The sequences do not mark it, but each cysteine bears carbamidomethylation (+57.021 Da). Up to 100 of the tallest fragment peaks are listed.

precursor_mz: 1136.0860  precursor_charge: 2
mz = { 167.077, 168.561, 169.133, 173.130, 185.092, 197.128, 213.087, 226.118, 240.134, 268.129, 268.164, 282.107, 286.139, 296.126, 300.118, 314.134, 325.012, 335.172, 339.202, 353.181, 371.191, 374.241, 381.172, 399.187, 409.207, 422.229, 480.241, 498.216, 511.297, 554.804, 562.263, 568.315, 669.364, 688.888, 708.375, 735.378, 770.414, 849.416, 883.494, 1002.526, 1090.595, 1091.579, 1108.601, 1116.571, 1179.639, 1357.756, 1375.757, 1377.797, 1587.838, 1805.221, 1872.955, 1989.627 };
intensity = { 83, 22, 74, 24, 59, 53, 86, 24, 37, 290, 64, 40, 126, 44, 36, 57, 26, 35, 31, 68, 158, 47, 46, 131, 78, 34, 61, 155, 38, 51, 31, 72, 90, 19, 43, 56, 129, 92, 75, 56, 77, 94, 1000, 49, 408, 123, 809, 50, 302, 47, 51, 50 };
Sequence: [-17.0265]-QSTVPSTPDPVAPQLTTGHNLK
ID confidence: very high, 99%
Modified residues: cyclisation to pyroglutamate on the N-terminus; Chemical formula: C99H159N27O34; Calculated monoisotopic mass: 2270.1543 Da; Mass error: +1.4 ppm; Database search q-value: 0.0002; Neutral mass: 2270.157 Da; Residues whose order the peaks leave open: Q1-T3, P5-T7, P8-D9, P10-V11, P13-Q14, N20-K22
What each peak is: 1108.60 -> y10 | 1375.76 -> y13 | 1179.64 -> y11 | 1587.84 -> y15 | 268.13 -> int. PST-18 | 371.19 -> a4 | 498.22 -> int. PSTPD | 399.19 -> b4 | 770.41 -> y7 | 286.14 -> int. PST | 1357.76 -> y13-18 | 1091.58 -> y10-17 | 669.36 -> y6 | 213.09 -> int. PD | 409.21 -> int. PDPV | 1090.60 -> y10-18 | 883.49 -> y8 | 169.13 -> int. VP-28 | 568.32 -> y5 | 268.16 -> int. PVA | 480.24 -> int. PDPVA | 185.09 -> int. PS | 314.13 -> int. TPD | 197.13 -> int. VP | 1872.96 -> y18 | 374.24 -> y3 | 381.17 -> b4-18 | 282.11 -> b3-18 | 511.30 -> y4 | 300.12 -> b3 | 339.20 -> int. PQL | 226.12 -> int. PQ

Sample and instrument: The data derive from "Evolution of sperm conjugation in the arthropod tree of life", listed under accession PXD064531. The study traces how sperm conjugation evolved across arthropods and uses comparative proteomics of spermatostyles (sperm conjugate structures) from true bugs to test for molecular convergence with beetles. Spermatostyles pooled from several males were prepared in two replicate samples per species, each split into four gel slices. Sample conditions: organism: Cuerna striata; material: spermatostyles (pooled from several males); extract: SDS-PAGE gel slice, in-gel tryptic digest; fraction: gel slice 4. Digestion protease: trypsin. Note that the instrument was Orbitrap Fusion Lumos.